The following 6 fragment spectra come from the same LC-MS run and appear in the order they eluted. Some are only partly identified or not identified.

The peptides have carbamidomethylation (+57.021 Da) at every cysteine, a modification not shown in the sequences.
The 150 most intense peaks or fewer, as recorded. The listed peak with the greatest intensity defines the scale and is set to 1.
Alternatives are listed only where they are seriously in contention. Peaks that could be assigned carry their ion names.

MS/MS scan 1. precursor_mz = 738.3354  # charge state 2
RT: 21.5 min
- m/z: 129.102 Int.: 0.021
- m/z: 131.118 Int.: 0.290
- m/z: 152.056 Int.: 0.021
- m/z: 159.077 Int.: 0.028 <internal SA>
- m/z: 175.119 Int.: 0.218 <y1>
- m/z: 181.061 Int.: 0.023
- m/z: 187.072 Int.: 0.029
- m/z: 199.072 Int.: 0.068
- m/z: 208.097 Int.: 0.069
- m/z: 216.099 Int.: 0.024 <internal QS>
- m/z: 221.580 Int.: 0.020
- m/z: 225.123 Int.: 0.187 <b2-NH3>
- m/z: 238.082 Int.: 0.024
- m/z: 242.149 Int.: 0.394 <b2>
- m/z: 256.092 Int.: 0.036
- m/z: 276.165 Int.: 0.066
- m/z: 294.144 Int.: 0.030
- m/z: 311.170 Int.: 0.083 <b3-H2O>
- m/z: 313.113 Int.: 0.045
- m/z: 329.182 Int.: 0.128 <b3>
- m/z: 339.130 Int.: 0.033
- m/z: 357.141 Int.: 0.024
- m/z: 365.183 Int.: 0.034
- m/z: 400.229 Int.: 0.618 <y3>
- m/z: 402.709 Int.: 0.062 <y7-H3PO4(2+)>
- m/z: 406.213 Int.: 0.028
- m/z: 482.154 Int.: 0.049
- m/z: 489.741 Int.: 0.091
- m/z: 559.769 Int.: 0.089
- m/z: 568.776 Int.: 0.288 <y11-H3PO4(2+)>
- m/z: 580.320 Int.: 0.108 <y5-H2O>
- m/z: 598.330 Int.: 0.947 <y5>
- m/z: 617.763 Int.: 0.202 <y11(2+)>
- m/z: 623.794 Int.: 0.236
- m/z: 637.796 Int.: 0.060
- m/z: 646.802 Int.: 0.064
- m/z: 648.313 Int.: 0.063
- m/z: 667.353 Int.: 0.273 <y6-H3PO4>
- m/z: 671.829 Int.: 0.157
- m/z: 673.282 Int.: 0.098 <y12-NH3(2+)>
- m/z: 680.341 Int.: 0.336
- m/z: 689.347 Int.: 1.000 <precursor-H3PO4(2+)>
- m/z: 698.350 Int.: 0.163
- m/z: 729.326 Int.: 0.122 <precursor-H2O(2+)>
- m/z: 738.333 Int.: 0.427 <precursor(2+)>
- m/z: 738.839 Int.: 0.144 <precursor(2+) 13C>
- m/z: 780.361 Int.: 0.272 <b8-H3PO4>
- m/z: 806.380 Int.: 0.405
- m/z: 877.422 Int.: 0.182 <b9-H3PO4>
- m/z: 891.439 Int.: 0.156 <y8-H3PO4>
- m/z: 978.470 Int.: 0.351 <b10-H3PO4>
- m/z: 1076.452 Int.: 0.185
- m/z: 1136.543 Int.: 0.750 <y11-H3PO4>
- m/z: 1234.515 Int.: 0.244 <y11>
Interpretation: LQSASSHS(ph)PTPQR
Probability correct: 99%
Also possible: nothing close
Elemental formula: C57H95N20O24P
Monoisotopic mass: 1474.6566 Da
Share of listed intensity explained: 73%
Bond coverage: 5 of 12
From protein: Dynamin-2 (DNM2, P50570)
Position in protein: 757-769
Neutral mass: 1474.656 Da

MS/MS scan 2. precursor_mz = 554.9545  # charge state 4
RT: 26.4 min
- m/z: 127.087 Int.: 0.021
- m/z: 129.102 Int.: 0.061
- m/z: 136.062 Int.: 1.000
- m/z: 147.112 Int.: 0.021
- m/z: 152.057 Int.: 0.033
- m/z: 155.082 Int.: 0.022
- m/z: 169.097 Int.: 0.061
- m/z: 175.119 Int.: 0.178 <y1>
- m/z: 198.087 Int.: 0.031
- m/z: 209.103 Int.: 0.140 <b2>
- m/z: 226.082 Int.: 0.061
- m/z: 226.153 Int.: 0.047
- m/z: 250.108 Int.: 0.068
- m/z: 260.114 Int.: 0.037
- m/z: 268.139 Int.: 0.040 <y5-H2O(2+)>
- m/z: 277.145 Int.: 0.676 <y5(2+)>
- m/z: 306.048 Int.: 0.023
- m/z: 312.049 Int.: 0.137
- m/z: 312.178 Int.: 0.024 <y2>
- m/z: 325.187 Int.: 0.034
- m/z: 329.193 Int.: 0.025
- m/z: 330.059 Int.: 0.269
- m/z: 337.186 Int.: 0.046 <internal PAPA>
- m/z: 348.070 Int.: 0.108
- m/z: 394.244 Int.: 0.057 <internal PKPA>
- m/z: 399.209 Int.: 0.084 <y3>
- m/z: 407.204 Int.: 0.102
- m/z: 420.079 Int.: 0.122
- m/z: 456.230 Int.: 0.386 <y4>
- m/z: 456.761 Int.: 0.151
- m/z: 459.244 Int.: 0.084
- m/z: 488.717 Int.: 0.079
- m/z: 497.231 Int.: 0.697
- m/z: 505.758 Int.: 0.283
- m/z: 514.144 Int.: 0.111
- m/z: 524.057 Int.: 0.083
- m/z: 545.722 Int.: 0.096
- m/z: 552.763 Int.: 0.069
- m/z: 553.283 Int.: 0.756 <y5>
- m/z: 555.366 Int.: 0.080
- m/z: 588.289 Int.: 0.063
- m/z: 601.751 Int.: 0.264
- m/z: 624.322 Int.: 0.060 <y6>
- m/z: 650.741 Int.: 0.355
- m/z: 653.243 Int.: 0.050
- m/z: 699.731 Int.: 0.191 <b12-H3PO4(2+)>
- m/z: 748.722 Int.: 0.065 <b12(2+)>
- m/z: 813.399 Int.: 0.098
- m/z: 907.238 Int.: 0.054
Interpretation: HAS(ph)S(ph)S(ph)PES(ph)PKPAPAPGSHR
Probability correct: 70%
Also possible: nothing close
Neutral mass: 2215.789 Da

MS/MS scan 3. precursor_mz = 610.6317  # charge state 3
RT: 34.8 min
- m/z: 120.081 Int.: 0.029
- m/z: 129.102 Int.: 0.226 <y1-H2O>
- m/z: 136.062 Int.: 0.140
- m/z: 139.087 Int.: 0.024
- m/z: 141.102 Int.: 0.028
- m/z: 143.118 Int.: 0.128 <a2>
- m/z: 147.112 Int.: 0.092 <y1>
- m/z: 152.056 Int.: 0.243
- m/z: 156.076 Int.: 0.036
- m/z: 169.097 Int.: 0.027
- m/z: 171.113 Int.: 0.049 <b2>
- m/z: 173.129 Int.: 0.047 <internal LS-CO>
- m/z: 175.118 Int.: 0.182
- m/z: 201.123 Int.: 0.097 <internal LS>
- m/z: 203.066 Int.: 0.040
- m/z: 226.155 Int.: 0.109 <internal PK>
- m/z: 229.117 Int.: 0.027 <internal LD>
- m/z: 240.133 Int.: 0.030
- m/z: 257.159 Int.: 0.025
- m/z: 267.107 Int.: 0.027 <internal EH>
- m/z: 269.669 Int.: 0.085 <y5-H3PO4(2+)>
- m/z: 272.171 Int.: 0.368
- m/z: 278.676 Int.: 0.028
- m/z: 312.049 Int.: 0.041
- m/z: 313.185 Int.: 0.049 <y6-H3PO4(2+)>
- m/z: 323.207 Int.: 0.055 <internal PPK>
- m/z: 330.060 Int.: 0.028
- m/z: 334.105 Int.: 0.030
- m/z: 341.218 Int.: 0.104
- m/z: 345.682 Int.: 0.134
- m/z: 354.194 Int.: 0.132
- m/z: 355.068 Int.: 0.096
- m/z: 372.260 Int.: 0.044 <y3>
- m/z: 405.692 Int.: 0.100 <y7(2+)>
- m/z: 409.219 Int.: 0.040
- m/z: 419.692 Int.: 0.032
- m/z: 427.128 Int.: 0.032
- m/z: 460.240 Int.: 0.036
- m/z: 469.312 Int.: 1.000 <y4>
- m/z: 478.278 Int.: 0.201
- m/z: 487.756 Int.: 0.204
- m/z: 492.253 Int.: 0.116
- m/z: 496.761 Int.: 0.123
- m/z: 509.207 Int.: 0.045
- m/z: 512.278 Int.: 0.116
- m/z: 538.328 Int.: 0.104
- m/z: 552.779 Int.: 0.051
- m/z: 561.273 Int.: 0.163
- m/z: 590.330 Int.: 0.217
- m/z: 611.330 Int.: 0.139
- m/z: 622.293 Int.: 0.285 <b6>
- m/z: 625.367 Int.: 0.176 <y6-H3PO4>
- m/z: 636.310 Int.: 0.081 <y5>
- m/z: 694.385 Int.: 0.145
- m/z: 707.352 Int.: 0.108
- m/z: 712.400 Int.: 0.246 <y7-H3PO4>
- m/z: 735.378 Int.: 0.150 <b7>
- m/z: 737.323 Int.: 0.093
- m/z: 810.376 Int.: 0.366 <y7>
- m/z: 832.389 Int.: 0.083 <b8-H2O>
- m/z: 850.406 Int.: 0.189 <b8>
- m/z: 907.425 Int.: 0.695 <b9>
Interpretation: LGEHGQLDGLSSS(ph)PPKK
Probability correct: 98%
Also possible: nothing close
Elemental formula: C75H125N22O29P
Monoisotopic mass: 1828.8720 Da
Share of listed intensity explained: 54%
Bond coverage: 10 of 16
From protein: UBX domain-containing protein 7 (UBXN7, O94888)
Position in protein: 258-274
Neutral mass: 1828.873 Da

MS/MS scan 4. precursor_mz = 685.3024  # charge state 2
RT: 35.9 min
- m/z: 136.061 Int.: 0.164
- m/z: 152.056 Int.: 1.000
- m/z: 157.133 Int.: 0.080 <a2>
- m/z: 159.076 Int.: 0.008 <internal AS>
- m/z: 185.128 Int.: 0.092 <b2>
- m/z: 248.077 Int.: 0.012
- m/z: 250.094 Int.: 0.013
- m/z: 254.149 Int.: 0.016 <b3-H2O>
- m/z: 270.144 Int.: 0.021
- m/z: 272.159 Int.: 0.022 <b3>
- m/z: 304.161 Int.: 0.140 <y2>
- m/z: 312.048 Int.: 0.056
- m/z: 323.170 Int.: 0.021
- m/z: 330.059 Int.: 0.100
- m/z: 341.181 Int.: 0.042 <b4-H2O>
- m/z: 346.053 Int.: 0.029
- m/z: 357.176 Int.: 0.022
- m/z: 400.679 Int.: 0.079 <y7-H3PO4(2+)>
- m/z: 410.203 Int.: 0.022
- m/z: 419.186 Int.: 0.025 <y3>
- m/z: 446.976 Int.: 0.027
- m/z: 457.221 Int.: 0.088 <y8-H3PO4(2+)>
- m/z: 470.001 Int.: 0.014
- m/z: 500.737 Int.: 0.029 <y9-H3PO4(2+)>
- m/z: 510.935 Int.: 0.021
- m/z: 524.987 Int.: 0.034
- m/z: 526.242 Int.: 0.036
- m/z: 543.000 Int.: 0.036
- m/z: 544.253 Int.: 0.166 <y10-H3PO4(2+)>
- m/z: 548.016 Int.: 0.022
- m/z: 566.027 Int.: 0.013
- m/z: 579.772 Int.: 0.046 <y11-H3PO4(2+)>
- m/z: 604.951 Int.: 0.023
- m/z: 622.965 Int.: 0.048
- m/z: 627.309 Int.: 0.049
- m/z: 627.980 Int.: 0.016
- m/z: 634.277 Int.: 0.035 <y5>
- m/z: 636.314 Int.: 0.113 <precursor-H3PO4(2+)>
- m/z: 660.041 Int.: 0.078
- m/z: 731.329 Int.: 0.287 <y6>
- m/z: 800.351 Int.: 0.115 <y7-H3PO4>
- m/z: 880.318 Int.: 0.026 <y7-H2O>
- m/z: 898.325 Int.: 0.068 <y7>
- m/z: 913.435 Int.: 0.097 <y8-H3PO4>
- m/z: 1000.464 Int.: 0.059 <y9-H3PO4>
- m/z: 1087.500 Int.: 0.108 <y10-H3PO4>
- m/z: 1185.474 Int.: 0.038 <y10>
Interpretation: LASSLS(ph)PSQDER
Probability correct: 99%
Also possible: nothing close
Elemental formula: C52H89N16O25P
Monoisotopic mass: 1368.5922 Da
Share of listed intensity explained: 49%
Bond coverage: 7 of 11
From protein: Nucleolar protein 4-like (NOL4L, Q96MY1)
Position in protein: 13-24
Neutral mass: 1368.590 Da

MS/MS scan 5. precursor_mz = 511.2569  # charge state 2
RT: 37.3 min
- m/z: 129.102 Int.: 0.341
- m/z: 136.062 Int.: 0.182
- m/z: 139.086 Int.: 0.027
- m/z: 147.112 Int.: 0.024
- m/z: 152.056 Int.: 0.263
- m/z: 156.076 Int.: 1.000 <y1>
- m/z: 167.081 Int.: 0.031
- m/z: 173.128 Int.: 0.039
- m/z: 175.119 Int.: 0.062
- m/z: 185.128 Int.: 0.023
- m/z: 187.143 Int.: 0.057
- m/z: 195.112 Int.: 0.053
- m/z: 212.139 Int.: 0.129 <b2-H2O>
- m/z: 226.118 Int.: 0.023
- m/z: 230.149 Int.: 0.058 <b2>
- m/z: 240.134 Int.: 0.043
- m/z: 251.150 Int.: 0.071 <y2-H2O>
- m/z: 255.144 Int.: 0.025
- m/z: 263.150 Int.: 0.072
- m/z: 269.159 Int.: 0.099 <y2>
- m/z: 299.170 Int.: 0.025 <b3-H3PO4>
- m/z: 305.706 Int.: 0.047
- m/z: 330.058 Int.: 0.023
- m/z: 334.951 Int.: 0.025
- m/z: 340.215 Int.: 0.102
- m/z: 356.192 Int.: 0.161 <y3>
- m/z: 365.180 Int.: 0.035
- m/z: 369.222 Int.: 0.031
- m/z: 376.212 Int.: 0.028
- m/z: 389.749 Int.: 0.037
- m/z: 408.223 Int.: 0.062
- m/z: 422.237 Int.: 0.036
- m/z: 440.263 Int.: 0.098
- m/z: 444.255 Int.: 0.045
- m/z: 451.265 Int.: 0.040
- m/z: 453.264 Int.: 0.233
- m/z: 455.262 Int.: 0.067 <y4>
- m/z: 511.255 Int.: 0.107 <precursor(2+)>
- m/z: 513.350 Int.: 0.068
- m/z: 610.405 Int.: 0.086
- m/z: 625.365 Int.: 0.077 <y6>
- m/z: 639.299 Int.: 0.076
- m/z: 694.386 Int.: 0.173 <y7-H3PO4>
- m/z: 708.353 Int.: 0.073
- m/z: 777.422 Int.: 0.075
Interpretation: KTS(ph)GLVSLH
Probability correct: 98%
Also possible: nothing close
Elemental formula: C41H73N12O16P
Monoisotopic mass: 1020.5005 Da
Share of listed intensity explained: 44%
Bond coverage: 6 of 8
From protein: cGMP-dependent protein kinase 2 (PRKG2, Q13237)
Position in protein: 108-116
Neutral mass: 1020.499 Da

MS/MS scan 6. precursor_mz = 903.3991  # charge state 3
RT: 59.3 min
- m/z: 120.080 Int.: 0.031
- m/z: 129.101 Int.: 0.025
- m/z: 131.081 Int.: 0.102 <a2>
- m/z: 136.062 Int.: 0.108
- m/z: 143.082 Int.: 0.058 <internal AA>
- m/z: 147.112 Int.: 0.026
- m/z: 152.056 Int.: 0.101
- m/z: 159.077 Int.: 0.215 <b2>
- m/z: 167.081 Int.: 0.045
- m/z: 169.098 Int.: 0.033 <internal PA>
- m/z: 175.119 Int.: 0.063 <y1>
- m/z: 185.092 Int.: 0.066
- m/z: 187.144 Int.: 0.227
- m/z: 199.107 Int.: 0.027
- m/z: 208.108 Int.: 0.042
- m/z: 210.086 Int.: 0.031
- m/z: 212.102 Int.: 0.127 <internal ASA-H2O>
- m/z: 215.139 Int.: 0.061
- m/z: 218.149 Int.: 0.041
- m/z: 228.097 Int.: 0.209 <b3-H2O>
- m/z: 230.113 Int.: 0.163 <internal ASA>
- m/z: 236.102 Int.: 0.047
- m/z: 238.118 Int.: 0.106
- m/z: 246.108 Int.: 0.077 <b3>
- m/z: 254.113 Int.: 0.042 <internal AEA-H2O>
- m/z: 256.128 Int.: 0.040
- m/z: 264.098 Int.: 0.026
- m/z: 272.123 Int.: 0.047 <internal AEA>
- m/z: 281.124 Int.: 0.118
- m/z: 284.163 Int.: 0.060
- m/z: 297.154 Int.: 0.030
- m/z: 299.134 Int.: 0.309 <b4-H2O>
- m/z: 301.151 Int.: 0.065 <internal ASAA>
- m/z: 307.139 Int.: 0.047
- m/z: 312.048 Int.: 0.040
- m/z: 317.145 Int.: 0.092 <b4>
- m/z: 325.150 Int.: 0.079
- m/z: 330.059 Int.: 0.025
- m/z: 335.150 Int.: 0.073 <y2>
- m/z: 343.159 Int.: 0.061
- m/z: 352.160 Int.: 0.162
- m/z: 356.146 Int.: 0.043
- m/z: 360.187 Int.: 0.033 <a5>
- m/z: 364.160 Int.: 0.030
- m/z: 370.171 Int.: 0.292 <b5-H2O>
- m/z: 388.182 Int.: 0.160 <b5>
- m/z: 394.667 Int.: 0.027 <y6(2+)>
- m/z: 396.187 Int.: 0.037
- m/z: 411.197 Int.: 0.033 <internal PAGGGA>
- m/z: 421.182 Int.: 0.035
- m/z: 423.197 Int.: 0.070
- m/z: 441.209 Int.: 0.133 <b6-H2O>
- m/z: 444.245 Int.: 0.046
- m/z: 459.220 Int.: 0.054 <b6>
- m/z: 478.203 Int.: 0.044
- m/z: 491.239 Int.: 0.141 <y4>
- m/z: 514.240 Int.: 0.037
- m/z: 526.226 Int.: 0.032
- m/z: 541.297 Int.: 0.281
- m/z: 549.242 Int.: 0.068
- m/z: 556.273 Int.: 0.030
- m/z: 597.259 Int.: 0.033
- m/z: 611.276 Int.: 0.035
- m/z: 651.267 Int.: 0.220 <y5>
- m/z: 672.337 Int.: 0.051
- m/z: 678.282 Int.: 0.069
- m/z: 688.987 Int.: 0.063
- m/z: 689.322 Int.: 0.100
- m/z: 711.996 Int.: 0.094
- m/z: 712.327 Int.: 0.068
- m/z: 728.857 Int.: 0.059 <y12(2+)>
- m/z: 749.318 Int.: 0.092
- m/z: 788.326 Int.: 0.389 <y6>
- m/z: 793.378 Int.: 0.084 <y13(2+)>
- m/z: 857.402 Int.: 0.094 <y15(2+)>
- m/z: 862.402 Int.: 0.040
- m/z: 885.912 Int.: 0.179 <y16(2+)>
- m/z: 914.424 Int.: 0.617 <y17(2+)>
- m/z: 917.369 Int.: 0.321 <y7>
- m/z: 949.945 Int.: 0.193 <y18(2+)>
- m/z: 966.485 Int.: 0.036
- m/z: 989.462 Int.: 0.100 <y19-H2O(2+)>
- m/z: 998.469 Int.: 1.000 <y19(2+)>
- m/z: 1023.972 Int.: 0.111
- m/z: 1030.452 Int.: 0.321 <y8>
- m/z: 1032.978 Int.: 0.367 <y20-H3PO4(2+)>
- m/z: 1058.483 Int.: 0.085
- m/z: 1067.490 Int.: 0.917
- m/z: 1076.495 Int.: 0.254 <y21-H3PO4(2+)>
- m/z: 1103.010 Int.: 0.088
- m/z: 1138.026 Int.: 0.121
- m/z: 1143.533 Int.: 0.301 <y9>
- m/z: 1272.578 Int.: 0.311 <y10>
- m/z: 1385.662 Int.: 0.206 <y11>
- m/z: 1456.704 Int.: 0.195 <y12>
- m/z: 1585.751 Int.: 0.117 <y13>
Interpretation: SASAAASS(ph)PAGGGAEALELLEHCGVCR
Probability correct: 98%
Also possible: nothing close
Elemental formula: C106H175N34O43PS2
Monoisotopic mass: 2707.1731 Da
Share of listed intensity explained: 64%
Bond coverage: 22 of 26
From protein: Transcription intermediary factor 1-beta (TRIM28, Q13263)
Position in protein: 43-69
Neutral mass: 2707.175 Da

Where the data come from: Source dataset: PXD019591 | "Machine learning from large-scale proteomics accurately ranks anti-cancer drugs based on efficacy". Biological source: Homo sapiens. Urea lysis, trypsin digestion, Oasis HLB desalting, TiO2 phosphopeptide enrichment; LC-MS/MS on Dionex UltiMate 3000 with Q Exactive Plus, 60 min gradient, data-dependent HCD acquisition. The sample: material: cancer cell line. The protein sample was treated with trypsin for digestion. The instrument was Q Exactive Plus.